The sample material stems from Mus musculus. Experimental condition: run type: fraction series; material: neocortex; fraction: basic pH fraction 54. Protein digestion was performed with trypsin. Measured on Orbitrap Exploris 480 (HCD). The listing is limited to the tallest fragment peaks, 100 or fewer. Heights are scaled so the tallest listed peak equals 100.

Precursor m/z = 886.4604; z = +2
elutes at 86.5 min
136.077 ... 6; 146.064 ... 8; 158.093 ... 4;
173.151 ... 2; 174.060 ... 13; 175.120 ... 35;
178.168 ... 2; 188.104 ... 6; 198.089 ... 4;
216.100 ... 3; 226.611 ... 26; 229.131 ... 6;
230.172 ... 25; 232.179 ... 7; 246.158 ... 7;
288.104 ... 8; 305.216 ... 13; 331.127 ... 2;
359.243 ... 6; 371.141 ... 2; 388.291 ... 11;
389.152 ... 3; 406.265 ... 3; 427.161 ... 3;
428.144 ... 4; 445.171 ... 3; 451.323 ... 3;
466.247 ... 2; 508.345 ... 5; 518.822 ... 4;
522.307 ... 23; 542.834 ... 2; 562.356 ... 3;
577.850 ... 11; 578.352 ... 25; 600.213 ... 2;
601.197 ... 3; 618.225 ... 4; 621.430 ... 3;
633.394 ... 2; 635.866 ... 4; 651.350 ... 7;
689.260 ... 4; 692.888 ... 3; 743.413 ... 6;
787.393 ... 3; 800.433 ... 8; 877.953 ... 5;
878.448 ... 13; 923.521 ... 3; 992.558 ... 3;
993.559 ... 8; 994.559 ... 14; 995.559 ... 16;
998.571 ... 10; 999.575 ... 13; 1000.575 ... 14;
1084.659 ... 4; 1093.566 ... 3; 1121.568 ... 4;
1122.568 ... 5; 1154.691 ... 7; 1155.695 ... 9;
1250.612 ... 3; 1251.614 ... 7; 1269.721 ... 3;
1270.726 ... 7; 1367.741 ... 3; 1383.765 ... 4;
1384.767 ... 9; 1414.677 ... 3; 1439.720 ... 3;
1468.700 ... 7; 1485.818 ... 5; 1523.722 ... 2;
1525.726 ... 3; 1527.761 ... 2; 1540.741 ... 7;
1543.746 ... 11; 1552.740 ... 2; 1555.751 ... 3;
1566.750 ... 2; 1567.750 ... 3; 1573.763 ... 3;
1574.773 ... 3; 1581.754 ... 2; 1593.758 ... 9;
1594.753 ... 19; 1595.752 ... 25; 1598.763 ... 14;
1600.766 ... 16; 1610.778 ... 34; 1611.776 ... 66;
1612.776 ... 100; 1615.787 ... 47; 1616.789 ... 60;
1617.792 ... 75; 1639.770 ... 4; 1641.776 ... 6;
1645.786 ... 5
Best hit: [Acetyl]-MNTNDAK[TMTpro]EYLAR
Estimated confidence: 99%
Mods: acetylation on the N-terminus and a TMTpro tag on K7
Elemental formula: C69[13C]7H123N19[15N]2O25S
Bond coverage: 11 of 11
Fragment ions:
* 136.077 = immonium Y
* 146.064 = a1
* 158.093 = y1-NH3
* 174.060 = b1
* 175.120 = y1
* 229.131 = y2-NH3
* 246.158 = y2
* 288.104 = b2
* 305.216 = cleaved tag
* 359.243 = y3
* 371.141 = b3-H2O
* 389.152 = b3
* 522.307 = y4
* 577.850 = y7²⁺
* 600.213 = b5-H2O
* 601.197 = b5-NH3
* 618.225 = b5
* 651.350 = y5
* 689.260 = b6
* 877.953 = p-NH3²⁺
* 1093.566 = a7
* 1121.568 = b7
* 1122.568 = b7 iso1
* 1154.691 = y7
* 1155.695 = y7 iso1
* 1250.612 = b8
* 1269.721 = y8
* 1383.765 = y9